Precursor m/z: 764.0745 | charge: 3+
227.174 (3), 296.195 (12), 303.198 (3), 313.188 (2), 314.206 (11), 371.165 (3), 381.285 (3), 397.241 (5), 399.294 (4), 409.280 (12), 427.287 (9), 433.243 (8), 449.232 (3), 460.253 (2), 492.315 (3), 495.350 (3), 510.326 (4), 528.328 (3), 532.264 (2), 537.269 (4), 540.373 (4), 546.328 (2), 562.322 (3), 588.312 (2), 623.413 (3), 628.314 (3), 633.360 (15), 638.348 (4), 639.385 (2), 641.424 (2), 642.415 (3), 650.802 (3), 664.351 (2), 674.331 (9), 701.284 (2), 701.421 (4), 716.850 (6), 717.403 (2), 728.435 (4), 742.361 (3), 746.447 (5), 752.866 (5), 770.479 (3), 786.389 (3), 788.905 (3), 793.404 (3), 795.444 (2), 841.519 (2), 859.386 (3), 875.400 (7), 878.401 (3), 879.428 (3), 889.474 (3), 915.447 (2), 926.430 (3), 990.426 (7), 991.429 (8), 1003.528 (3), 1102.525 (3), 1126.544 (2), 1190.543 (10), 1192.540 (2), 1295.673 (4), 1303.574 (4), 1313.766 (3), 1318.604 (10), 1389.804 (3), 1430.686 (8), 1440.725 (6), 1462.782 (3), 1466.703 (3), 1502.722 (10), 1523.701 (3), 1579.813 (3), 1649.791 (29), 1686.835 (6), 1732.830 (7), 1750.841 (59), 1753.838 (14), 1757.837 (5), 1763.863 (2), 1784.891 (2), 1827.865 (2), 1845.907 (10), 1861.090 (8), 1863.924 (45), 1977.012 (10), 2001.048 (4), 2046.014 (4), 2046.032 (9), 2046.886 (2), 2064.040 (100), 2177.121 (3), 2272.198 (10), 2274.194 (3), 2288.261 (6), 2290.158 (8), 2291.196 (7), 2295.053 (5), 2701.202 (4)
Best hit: LLSLLTFALQSIDNSHSM[Oxidation]VGK
How sure: 99%
Lower-ranked matches: none
Modifications: oxidation on M18
Formula: C101H168N26O32S
Precursor error: -1.0 ppm
Cleavages seen: 14 of 20
Protein: Mitogen-activated protein kinase kinase kinase 1 (Map3k1, P53349)
Observed mass: 2289.202 Da
Identified fragments: b2 (227.174), b3-H2O (296.195), y3 (303.198), int. ALQ (313.188), b3 (314.206), a4 (399.294), b4-H2O (409.280), b4 (427.287), int. LTFA (433.243), int. FALQ (460.253), y5 (537.269), b5 (540.373), b6-H2O (623.413), b6 (641.424), y12-H2O 2+ (650.802), y6 (674.331), b7-H2O (770.479), b8-H2O (841.519), y8 (875.400), y9-CH4SO (926.430), y9 (990.426), y9 isotope (991.429), y11-CH4SO (1126.544), y11 (1190.543), y12 (1318.604), y14 (1502.722), y15 (1649.791), y16-CH4SO (1686.835), y16-H2O (1732.830), y16 (1750.841), y17-H2O (1845.907), y17 (1863.924), y18 (1977.012), y19-H2O (2046.032), y19 (2064.040), y20 (2177.121)

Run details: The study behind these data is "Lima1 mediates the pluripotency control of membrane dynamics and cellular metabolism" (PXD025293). The biological source of the sample is Mus musculus. The protease here was trypsin. Instrument for these spectra: timsTOF Pro. Peaks come from MaxQuant's processed lists, in which most multiply charged fragments are given as 1+.